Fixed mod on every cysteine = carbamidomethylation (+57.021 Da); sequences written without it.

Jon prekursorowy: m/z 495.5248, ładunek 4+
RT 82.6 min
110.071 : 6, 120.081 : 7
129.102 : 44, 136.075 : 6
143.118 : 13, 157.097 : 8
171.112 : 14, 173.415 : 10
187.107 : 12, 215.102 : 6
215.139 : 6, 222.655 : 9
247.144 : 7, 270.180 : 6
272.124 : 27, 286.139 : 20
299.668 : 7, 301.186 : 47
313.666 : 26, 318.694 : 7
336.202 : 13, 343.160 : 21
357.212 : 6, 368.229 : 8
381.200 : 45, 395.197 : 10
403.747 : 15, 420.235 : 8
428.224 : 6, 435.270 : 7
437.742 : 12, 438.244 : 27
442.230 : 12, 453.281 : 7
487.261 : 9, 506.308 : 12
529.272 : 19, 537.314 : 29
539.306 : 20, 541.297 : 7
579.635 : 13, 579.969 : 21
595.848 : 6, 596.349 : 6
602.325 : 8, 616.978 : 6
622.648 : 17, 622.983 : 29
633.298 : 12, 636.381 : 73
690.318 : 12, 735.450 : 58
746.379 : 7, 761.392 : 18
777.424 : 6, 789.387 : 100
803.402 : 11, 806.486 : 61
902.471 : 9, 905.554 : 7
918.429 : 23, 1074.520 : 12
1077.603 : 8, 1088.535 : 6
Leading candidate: GVDRTPYLGDVAVVVHPGK
Estimated probability: 99%
Mods: none; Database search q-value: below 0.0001; Taxon: Homo sapiens; Observed mass: 1978.070 Da; Residues whose order the peaks leave open: G1-V2, G9-D10, P17-K19
Fragment assignments: imm. H at 110.071, a2 at 129.102, imm. Y at 136.075, LG-CO internal at 143.118, b2 at 157.097, LG internal at 171.112, y2-NH3 at 187.107, VD internal at 215.102, VAV internal at 270.180, b3 at 272.124, LGD internal at 286.139, y3 at 301.186, b6^2+ at 313.666, y6^2+ at 318.694, VVH internal at 336.202, GDVA internal at 343.160, y7^2+ at 368.229, b7^2+ at 395.197, y8^2+ at 403.747, y4-H2O at 420.235, b4 at 428.224, VVVH internal at 435.270, y4 at 438.244, y9^2+ at 453.281, b5 at 529.272, y5 at 537.314, y11^2+ at 539.306, y12^2+ at 595.848, y12^2+ isotope at 596.349, y6 at 636.381, y7 at 735.450, a7 at 761.392, b7 at 789.387, y8 at 806.486, b8 at 902.471, y9 at 905.554, b10 at 1074.520, y11 at 1077.603

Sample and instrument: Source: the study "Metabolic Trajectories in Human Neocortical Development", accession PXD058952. Organism(s): Homo sapiens. Peptides were produced with trypsin as the protease. Instrument: Orbitrap Fusion, HCD.